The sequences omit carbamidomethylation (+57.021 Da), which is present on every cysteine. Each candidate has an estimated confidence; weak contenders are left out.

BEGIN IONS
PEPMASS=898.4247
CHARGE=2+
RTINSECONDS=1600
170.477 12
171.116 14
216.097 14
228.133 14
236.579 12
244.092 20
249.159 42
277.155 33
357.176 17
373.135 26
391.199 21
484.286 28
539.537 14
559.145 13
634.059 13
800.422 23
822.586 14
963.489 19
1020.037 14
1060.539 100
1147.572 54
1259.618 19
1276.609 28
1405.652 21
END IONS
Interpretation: YLNEESPYSTQHSIK [99%]
Modified residues: none
Elemental formula: C79H118N20O28
Calculated mass: 1794.8424 Da
Explained intensity: 79%
Protein match: Superfamily I DNA and RNA helicase-like protein (Fjoh_3656, A5FDQ1)
Location: 519-533
Organism: Flavobacterium johnsoniae
Precursor neutral mass: 1794.835 Da
Order not fixed by the main ion series: Y1-L2, S9-Q11, H12-K15
Ion assignments:
- y9, 1060.539
- y10, 1147.572
- a2, 249.159
- b2, 277.155
- y11, 1276.609
- y4, 484.286
- int. NEE, 373.135
- y7, 800.422
- y12, 1405.652
- b3, 391.199
- int. NE, 244.092
- y8, 963.489
- int. LNE, 357.176
- int. LN, 228.133
- int. NE-CO, 216.097

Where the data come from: Species sampled: Flavobacterium johnsoniae UW101. Recorded for this sample: strain: UW101; extract: SDS-PAGE gel bands, trypsin digest. The protease used was trypsin. For these measurements the instrument was Orbitrap Fusion Lumos.